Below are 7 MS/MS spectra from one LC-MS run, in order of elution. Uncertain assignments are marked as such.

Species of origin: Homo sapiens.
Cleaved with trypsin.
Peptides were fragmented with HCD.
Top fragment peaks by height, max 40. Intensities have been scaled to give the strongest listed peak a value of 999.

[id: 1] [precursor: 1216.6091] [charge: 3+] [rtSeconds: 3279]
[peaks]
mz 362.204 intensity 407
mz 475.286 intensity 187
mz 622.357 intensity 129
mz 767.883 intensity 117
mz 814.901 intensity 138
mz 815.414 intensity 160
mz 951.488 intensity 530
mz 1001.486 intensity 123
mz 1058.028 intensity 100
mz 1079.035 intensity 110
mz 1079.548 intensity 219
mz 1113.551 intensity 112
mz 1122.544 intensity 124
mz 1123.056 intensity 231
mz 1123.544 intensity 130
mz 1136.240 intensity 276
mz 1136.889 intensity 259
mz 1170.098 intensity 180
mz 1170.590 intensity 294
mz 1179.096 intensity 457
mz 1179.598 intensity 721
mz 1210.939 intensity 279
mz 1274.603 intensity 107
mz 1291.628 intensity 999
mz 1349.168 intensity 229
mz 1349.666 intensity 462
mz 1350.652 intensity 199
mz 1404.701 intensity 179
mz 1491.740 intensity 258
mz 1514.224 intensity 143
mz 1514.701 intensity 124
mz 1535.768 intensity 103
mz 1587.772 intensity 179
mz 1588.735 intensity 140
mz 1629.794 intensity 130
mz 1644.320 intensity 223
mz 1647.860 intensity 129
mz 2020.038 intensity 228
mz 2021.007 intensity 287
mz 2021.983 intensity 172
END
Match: LEPTQGHRTSENLALTGVDHSLPQDGSNAFISQK (high)
Labelled peaks:
- y3+, 362.204
- y4+, 475.286
- y5+, 622.357
- b14++, 767.883
- y15++, 814.901
- b15-H2O++, 815.414
- y9+, 951.488
- b20++, 1079.035
- b21-H2O++, 1113.551
- b21++, 1122.544
- b22-H2O++, 1170.098
- b22-NH3++, 1170.590
- b22++, 1179.096
- b22++ isotope, 1179.598
- prec-NH3+++, 1210.939
- y12-NH3+, 1274.603
- y12+, 1291.628
- b25++, 1349.168
- b25++ isotope, 1349.666
- b12+, 1350.652
- y13+, 1404.701
- y14+, 1491.740
- b15+, 1647.860

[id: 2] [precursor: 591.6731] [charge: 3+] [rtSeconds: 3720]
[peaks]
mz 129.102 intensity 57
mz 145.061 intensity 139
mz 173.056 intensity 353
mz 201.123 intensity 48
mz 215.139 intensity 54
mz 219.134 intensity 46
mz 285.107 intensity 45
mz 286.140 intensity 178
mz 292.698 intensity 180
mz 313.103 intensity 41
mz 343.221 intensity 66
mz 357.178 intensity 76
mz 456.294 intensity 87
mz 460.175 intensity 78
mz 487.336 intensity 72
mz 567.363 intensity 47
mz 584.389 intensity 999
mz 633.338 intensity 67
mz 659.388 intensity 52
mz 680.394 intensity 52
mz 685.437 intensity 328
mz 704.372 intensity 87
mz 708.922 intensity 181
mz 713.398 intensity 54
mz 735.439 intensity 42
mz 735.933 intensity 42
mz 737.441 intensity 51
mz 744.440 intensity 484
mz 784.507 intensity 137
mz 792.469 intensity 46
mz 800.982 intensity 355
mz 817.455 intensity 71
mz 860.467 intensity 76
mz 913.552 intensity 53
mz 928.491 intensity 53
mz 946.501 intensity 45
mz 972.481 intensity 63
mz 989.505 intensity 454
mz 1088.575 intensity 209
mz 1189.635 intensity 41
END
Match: (+43.01)-ELAVRTFEVTPIRAK (very high)
Labelled peaks:
- y1-H2O+, 129.102
- a1+, 145.061
- b1+, 173.056
- y2-NH3+, 201.123
- b2+, 286.140
- y5++, 292.698
- y6++, 343.221
- b3+, 357.178
- y4+, 487.336
- y5-NH3+, 567.363
- y5+, 584.389
- y11++, 659.388
- y6+, 685.437
- y12++, 708.922
- b6+, 713.398
- y13-H2O++, 735.439
- y13-NH3++, 735.933
- y13++, 744.440
- y7+, 784.507
- y14-NH3++, 792.469
- y14++, 800.982
- b7+, 860.467
- y8+, 913.552
- b8-NH3+, 972.481
- b8+, 989.505
- b9+, 1088.575

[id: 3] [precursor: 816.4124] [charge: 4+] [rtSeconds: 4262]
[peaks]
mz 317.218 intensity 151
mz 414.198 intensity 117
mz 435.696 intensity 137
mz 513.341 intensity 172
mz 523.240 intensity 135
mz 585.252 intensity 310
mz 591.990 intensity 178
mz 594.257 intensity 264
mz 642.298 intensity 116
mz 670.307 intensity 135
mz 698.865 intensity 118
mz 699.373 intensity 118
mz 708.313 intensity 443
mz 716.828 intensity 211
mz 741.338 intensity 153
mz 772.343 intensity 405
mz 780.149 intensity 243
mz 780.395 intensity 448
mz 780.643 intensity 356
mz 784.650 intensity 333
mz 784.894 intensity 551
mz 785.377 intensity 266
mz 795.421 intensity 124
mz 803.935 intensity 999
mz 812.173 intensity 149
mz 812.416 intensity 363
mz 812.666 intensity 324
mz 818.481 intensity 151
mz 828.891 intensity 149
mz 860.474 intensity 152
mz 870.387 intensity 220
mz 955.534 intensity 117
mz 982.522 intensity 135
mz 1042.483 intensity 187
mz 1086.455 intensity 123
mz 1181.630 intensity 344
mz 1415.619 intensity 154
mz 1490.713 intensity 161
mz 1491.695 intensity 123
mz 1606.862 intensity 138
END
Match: (+43.01)-GERHFAESETLDQLPLTNPEHFGTPVIGK (very high)
Labelled peaks:
- y3+, 317.218
- b7++, 435.696
- y5+, 513.341
- b4+, 523.240
- b10-H2O++, 585.252
- b10++, 594.257
- b5+, 670.307
- y13++, 698.865
- b12++, 708.313
- b6+, 741.338
- b13++, 772.343
- y15-NH3++, 795.421
- y15++, 803.935
- y8+, 818.481
- b14++, 828.891
- y16++, 860.474
- b7+, 870.387
- y9+, 955.534
- b9+, 1086.455
- y11+, 1181.630
- b12+, 1415.619
- y15+, 1606.862

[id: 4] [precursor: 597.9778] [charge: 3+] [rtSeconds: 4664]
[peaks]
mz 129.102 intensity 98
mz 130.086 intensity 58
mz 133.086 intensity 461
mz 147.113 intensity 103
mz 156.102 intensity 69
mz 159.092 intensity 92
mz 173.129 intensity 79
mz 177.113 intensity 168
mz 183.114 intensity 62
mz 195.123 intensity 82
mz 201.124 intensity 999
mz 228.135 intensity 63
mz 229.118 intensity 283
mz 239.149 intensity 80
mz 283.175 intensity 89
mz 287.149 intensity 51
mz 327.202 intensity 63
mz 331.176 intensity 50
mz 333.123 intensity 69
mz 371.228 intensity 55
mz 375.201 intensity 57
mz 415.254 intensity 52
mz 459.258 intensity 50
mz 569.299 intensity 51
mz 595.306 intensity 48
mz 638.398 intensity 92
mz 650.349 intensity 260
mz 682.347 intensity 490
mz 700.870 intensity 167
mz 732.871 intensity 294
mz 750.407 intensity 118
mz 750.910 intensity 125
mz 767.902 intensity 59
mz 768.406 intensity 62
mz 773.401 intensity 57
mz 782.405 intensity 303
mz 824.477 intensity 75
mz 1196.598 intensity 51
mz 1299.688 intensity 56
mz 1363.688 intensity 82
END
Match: DIVTPEAWRVMM(+15.99)SLK (low); else DIVTPEAWRVM(+15.99)MSLK (low)
Labelled peaks, assuming the first:
- y1-H2O+, 129.102
- y1-NH3+, 130.086
- y1+, 147.113
- Imm-W, 159.092
- a2+, 201.124
- b2+, 229.118
- y9++, 569.299
- y11-CH4SO++, 650.349
- y11++, 682.347
- y12-CH4SO++, 700.870
- y12++, 732.871
- y13-CH4SO++, 750.407
- y13-CH4SO++ isotope, 750.910
- y13-H2O++, 773.401
- y13++, 782.405
- y11-CH4SO+, 1299.688
- y11+, 1363.688

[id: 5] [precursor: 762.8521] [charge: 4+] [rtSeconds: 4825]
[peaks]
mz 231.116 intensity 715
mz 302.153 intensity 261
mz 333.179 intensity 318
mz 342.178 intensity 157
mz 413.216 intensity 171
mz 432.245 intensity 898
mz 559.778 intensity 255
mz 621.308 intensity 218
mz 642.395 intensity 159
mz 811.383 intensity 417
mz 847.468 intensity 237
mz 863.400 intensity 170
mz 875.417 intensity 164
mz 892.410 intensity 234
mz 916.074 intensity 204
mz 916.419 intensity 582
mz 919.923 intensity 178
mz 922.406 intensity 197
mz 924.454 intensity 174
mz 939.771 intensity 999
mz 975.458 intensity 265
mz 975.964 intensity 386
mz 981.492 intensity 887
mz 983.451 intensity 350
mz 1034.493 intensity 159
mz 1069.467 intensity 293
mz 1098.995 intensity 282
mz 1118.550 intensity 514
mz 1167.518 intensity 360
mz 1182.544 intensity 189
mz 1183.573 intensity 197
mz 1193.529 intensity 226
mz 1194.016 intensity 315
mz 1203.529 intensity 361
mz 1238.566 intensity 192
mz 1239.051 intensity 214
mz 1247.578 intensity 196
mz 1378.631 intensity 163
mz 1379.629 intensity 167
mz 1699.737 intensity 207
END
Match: VMAAAQAAHADDFIQEMEHGIYTDVGEK selected as M+1 (moderate); else VMAAAQ(+0.98)AAHADDFIQEMEHGIYTDVGEK (very low); else VMAAAQAAHADDFIQ(+0.98)EMEHGIYTDVGEK (very low)
Labelled peaks, assuming the first:
- b2+, 231.116
- b3+, 302.153
- y3+, 333.179
- internal AAAQ, 342.178
- y4+, 432.245
- y10++, 559.778
- y7+, 811.383
- y24+++, 892.410
- y25+++, 916.074
- y8+, 924.454
- y26+++, 939.771
- y9+, 981.492
- y27+++, 983.451
- y19++, 1098.995
- y10+, 1118.550
- y20++, 1167.518
- y21-H2O++, 1194.016
- y22++, 1238.566
- y11+, 1247.578
- y12+, 1378.631
- y12+ isotope, 1379.629

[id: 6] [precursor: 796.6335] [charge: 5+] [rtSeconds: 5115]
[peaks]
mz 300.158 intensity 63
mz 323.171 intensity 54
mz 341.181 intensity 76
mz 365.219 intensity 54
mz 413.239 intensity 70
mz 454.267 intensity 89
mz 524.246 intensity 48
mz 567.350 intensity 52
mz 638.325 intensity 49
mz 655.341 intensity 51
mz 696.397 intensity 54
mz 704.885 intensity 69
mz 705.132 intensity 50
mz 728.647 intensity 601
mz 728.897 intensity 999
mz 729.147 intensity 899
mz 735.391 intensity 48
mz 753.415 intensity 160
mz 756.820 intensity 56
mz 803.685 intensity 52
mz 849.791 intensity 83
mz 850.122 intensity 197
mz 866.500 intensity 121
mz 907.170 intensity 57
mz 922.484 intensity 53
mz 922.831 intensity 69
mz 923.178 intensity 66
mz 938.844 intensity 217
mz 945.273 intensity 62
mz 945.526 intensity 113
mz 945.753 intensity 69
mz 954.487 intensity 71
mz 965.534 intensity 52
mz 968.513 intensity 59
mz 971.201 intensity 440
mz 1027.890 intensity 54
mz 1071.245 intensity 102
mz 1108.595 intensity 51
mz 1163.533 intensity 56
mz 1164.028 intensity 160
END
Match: SNPGSVIIEGLPPGIPFRKPC(+57.02)TFGSQNLERILAVADK selected as M+1 (low)
Labelled peaks:
- internal IEG, 300.158
- internal PGSV, 341.181
- internal GLPP, 365.219
- internal IIEG, 413.239
- internal PGSVI, 454.267
- b6-H2O+, 524.246
- internal PGSVII, 567.350
- b7-NH3+, 638.325
- b7+, 655.341
- y13++, 728.897
- y22+++, 849.791
- y22+++ isotope, 850.122
- y25+++, 938.844
- b10+, 954.487
- y26+++, 971.201
- y28+++, 1027.890
- y30+++, 1108.595

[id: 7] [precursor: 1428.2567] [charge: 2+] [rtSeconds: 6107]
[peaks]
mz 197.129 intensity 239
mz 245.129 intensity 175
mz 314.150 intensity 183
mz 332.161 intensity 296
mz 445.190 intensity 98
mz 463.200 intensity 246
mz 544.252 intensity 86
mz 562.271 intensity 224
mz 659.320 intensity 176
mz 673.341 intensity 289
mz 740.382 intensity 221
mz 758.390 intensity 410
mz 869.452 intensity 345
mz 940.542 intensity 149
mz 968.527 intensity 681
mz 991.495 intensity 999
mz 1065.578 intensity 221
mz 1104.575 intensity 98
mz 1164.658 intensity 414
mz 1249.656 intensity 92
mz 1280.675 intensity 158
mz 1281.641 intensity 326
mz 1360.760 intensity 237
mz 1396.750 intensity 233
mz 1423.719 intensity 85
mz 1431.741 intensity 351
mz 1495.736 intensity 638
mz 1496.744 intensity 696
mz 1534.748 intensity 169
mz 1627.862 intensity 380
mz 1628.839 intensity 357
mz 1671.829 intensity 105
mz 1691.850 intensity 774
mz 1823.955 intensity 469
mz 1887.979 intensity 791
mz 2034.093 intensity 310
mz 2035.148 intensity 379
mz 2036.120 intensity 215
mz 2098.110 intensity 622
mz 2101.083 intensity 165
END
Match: VPVPFSMPIPVPVPM(+15.99)FLPTTLESTDK (high)
Labelled peaks:
- b2+, 197.129
- internal PF, 245.129
- internal PFS-H2O, 314.150
- internal PFS, 332.161
- internal PFSM, 463.200
- internal PVPFSM, 659.320
- internal PFSMPI, 673.341
- b7-H2O+, 740.382
- b7+, 758.390
- b9+, 968.527
- y9+, 991.495
- b10+, 1065.578
- y10+, 1104.575
- b11+, 1164.658
- b13+, 1360.760
- y13-CH4SO+, 1431.741
- y13+, 1495.736
- y13+ isotope, 1496.744
- y15-CH4SO+, 1627.862
- y15+, 1691.850
- y17+, 1887.979
- y19+, 2098.110